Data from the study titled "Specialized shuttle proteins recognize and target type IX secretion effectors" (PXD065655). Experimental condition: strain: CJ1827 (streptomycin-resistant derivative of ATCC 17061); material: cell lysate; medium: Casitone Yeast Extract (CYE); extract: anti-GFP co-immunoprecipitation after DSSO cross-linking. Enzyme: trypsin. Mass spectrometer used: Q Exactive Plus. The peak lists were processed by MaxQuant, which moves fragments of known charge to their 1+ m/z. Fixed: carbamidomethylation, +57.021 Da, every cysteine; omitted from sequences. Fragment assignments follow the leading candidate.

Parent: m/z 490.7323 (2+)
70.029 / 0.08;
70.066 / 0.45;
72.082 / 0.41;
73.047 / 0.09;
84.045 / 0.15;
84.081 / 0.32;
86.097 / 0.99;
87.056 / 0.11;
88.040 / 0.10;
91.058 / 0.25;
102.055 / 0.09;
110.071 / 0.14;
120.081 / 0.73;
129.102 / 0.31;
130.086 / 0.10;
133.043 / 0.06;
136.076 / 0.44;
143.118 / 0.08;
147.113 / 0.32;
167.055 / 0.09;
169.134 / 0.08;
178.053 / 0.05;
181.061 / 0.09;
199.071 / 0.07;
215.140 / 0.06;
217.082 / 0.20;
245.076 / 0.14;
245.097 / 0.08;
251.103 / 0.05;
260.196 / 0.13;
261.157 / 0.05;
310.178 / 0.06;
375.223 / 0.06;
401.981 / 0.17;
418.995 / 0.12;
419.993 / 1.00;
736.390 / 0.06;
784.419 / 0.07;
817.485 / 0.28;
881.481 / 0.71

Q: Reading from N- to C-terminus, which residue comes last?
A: K, that is, lysine.

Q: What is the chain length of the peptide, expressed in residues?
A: Residue count: 8.

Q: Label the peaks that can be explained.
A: 86.097 -> imm. L/I | 120.081 -> imm. F | 72.082 -> imm. V | 84.081 -> imm. K-NH3 | 147.113 -> y1 | 129.102 -> y1-H2O | 217.082 -> a2 | 84.045 -> imm. E-H2O | 245.076 -> b2 | 260.196 -> y2 | 88.040 -> a1 | 130.086 -> y1-NH3 | 102.055 -> imm. E | 736.390 -> y6 | 375.223 -> y3

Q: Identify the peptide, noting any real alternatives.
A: DEFVDDLK
Estimated probability: 99%
Also possible: none

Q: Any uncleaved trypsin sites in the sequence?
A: No missed cleavages.

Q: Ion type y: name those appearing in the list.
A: y1, y2, y3 and y6.